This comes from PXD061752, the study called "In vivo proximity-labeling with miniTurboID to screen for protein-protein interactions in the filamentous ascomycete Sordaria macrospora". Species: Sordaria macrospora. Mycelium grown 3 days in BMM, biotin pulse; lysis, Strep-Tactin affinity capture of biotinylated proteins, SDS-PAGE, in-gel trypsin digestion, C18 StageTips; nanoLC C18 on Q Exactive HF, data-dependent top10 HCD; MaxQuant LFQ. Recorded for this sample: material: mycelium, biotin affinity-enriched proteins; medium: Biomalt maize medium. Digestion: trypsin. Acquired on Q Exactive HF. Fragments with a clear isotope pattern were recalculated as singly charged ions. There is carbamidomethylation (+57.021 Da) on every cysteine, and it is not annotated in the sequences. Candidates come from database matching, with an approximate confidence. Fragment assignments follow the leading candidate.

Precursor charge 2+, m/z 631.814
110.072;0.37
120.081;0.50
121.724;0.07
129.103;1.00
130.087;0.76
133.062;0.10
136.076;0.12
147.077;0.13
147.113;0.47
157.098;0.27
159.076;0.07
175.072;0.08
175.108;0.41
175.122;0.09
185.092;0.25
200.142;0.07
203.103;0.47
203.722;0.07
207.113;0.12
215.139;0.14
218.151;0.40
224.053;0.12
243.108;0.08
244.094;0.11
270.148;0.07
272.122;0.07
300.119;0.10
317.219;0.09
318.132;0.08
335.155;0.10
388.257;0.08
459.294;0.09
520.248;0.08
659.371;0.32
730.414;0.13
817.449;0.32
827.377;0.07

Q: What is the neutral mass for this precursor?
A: Take the m/z, subtract 1.00728, multiply what remains by 2, and you get 1261.613 Da.

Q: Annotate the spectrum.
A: 129.103: y1-H2O; 130.087: y1-NH3; 147.113: y1; 159.076: internal SA; 175.108: a2; 185.092: b2-H2O; 200.142: y2-H2O; 203.103: b2; 218.151: y2; 244.094: internal DQ; 300.119: b3-H2O; 317.219: y3; 318.132: b3; 388.257: y4; 459.294: y5; 659.371: y7; 730.414: y8; 817.449: y9

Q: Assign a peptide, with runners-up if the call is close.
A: TTDQSAAEAAVAK
Confidence: near certain

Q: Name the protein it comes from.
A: ATP-dependent bile acid permease (SMACR_03122, A0A8S8ZWK8), residues 449 to 461.

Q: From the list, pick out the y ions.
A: y1, y2, y3, y4, y5, y7, y8 and y9.